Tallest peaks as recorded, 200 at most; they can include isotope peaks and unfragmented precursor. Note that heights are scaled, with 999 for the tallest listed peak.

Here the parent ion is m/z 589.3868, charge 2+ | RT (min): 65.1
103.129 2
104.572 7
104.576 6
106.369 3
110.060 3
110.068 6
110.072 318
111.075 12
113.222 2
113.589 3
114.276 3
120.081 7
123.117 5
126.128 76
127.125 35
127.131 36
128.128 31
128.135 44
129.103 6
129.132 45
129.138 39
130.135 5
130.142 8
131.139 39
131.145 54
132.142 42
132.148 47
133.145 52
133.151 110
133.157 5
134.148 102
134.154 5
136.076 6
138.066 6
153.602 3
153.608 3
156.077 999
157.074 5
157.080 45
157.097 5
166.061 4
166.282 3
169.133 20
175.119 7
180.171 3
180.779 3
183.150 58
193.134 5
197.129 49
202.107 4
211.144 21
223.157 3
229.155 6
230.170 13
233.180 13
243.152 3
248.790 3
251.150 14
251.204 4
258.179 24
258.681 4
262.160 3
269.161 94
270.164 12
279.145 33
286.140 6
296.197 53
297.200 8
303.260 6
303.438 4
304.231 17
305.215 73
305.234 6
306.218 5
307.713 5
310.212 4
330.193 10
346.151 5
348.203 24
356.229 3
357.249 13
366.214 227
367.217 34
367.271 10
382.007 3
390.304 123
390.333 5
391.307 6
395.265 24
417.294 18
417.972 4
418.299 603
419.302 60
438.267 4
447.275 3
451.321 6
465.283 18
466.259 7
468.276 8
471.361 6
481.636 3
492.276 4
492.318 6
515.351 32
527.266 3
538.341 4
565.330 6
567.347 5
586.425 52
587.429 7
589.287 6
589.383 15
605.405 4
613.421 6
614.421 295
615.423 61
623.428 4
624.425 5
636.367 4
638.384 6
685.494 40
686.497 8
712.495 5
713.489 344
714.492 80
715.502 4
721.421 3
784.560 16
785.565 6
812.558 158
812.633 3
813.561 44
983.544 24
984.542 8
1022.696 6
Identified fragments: y1 156.08, y2 269.16, y3 366.21, y4 465.28, b1 418.30, b2 515.35, b3 614.42, b4 713.49, b5 812.56, b7 1022.70, y1-H2O 138.07, y2-H2O 251.15, y3-H2O 348.20, y4-H2O 447.28, a1 390.30, a3 586.43, a4 685.49, a5 784.56, prec++ 589.38, internal-PV-CO 169.13, internal-PL-CO 183.15, internal-PV 197.13, internal-PL 211.14, internal-PVV 296.20, internal-VPL 310.21, internal-PVVV 395.27, internal-PVVVP 492.32, internal-PVVVPL 605.41, immonium H 110.07, whole tag 305.22, reporter ion 126.13, reporter ion 127.13, reporter ion 127.13, reporter ion 128.13, reporter ion 128.14, reporter ion 129.13, reporter ion 129.14, reporter ion 130.14, reporter ion 130.14, reporter ion 131.14, reporter ion 131.15, reporter ion 132.14, reporter ion 132.15, reporter ion 133.15, reporter ion 133.15, reporter ion 133.16, reporter ion 134.15, reporter ion 134.15, immonium H isotope 111.08, y1 isotope 157.08, y2 isotope 270.16, internal-PVV isotope 297.20, whole tag isotope 306.22, y3 isotope 367.22, a1 isotope 391.31, b1 isotope 419.30, a3 isotope 587.43, b3 isotope 615.42, a4 isotope 686.50, b4 isotope 714.49, b4 2nd isotope 715.50, a5 isotope 785.57, b5 isotope 813.56
Candidates:
- (tmtpro)-LPVVVPLH | 99%
Molecular formula: C51[13C]7H97N11[15N]2O12 | Bonds covered: 7 of 7 | Organism: Homo sapiens | Observed mass: 1176.759 Da

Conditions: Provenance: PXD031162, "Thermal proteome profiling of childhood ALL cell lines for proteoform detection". The origin of the sample is Homo sapiens. Conditions of this sample: material: cells; health: childhood B cell precursor acute lymphoblastic leukemia; extract: soluble protein after heat treatment; fraction: 55. Proteolysis: trypsin. Instrument used: Q Exactive HF. Fragmentation used: HCD.